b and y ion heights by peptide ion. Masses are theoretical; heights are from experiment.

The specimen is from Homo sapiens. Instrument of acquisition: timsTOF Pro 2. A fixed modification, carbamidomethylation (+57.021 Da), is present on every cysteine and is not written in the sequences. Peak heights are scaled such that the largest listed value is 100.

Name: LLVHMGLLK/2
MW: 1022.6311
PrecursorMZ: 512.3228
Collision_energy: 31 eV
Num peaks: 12
260.197 34 y2
373.281 40 y3
430.302 96 y4
463.303 18 b4
561.343 100 y5
594.343 45 b5
651.365 61 b6
698.402 51 y6
764.449 16 b7
797.470 84 y7
877.533 44 b8
910.554 52 y8

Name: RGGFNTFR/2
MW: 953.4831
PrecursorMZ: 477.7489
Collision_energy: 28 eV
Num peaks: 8
271.151 58 b3
423.235 45 y3
532.263 33 b5
537.278 64 y4
633.310 93 b6
684.346 100 y5
780.379 57 b7
798.389 68 y7

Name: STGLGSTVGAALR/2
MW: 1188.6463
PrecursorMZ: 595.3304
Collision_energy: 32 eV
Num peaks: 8
246.108 66 b3
487.299 73 y5
586.367 90 y6
687.415 90 y7
774.447 100 y8
831.468 53 y9
944.552 85 y10
1001.574 76 y11

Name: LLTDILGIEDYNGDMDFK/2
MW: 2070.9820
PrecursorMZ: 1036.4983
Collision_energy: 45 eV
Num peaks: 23
294.181 34 y2
328.223 35 b3
409.208 72 y3
443.250 62 b4
540.249 16 y4
556.334 76 b5
655.276 14 y5
669.418 60 b6
712.297 51 y6
726.440 64 b7
826.340 51 y7
839.524 78 b8
968.566 28 b9
989.403 49 y8
1083.593 16 b10
1104.430 21 y9
1233.473 33 y10
1246.656 29 b11
1346.557 16 y11
1403.578 100 y12
1516.662 17 y13
1629.746 66 y14
1663.788 29 b15

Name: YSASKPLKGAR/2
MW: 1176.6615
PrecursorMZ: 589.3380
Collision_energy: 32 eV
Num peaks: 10
303.178 49 y3
409.172 27 b4
537.267 37 b5
641.409 100 y6
769.504 51 y7
856.536 21 y8
875.499 38 b8
927.573 32 y9
1003.557 27 b10
1014.605 18 y10

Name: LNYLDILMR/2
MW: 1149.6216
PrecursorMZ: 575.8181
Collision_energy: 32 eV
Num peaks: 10
228.134 32 b2
306.159 16 y2
391.198 34 b3
419.243 18 y3
532.328 19 y4
619.309 25 b5
647.354 100 y5
760.439 95 y6
923.502 49 y7
1037.545 16 y8

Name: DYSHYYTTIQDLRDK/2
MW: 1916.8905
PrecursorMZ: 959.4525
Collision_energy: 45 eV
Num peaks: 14
503.188 100 b4
531.325 58 y4
646.352 42 y5
666.252 100 b5
774.410 52 y6
829.315 41 b6
887.495 81 y7
930.363 34 b7
988.542 66 y8
1089.590 50 y9
1252.653 71 y10
1272.553 23 b10
1387.580 60 b11
1415.717 36 y11

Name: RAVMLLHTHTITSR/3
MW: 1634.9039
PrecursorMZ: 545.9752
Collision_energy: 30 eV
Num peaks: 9
411.244 86 b7++
458.254 51 b4
461.768 68 b8++
577.330 74 y5
637.364 45 b11++
684.423 41 b6
714.389 74 y6
815.437 23 y7
821.481 100 b7

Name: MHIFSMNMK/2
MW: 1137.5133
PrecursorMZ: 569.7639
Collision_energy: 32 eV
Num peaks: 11
269.107 100 b2
382.191 46 b3
392.196 14 y3
523.237 60 y4
610.269 78 y5
616.291 14 b5
757.337 69 y6
861.375 64 b7
870.421 56 y7
992.415 38 b8
1007.480 71 y8

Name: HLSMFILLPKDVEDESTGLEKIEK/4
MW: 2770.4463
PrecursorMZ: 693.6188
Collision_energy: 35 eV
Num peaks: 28
251.150 62 b2
276.155 41 y2
338.182 63 b3
389.239 81 y3
421.733 100 b7++
469.223 74 b4
502.785 28 y9++
517.334 73 y4
616.291 89 b5
646.377 49 y5
648.363 56 b11++
729.375 64 b6
762.418 79 b13++
816.483 41 y7
819.932 56 b14++
842.459 30 b7
860.436 48 y15++
884.453 42 b15++
908.962 64 y16++
917.530 49 y8
955.543 22 b8
965.504 52 y17++
978.493 49 b17++
1004.562 51 y9
1052.596 25 b9
1063.546 29 b19++
1078.589 31 y19++
1261.159 41 y22++

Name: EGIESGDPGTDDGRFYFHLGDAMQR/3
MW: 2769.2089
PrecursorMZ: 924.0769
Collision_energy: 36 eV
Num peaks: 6
429.198 51 b4
573.251 53 b6
688.278 72 b7
799.388 54 y13++
1041.976 100 y18++
1128.000 43 y20++